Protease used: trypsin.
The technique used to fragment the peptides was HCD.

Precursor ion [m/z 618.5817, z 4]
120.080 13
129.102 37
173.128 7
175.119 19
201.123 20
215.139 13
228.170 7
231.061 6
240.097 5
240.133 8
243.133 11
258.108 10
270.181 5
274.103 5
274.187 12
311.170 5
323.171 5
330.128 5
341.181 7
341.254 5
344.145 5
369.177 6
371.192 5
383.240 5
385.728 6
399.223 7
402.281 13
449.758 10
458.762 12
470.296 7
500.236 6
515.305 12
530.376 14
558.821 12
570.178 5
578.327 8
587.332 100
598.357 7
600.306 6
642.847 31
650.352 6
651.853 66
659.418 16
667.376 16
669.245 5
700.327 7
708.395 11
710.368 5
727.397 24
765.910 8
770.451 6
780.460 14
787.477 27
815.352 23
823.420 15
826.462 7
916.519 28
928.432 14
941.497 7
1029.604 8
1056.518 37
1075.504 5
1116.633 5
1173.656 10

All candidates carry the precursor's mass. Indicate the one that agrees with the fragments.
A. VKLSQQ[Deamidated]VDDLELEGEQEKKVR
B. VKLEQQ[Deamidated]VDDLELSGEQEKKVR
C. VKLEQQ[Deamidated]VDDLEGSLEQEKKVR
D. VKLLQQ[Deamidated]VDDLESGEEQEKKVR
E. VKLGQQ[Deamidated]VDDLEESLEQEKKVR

C

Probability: 90%
Lower-ranked matches: VKLEQ[Deamidated]QVDDLEGSLEQEKKVR (confidence 10%)
Assignments (top candidate): 175.12 -> y1, 274.19 -> y2, 402.28 -> y3, 530.38 -> y4, 659.42 -> y5, 787.48 -> y6, 916.52 -> y7, 458.76 -> y7^2+, 1029.60 -> y8, 515.31 -> y8^2+, 1116.63 -> y9, 558.82 -> y9^2+, 1173.66 -> y10, 587.33 -> y10^2+, 651.85 -> y11^2+, 708.40 -> y12^2+, 765.91 -> y13^2+, 823.42 -> y14^2+, 228.17 -> b2, 341.25 -> b3, 470.30 -> b4, 598.36 -> b5, 727.40 -> b6, 826.46 -> b7, 941.50 -> b8, 1056.52 -> b9, 770.45 -> y6-17, 385.73 -> y6-17^2+, 449.76 -> y7-18^2+, 578.33 -> y10-18^2+, 642.85 -> y11-18^2+, 710.37 -> b6-17, 173.13 -> internal SL-28, 201.12 -> internal SL, 215.14 -> internal LE-28, 231.06 -> internal DD, 240.10 -> internal EQ-18, 243.13 -> internal LE, 258.11 -> internal EQ, 274.10 -> internal EGS, 330.13 -> internal VDD, 344.15 -> internal Q[Deamidated]VD, 371.19 -> internal LEQ, 500.24 -> internal LEQQ[Deamidated]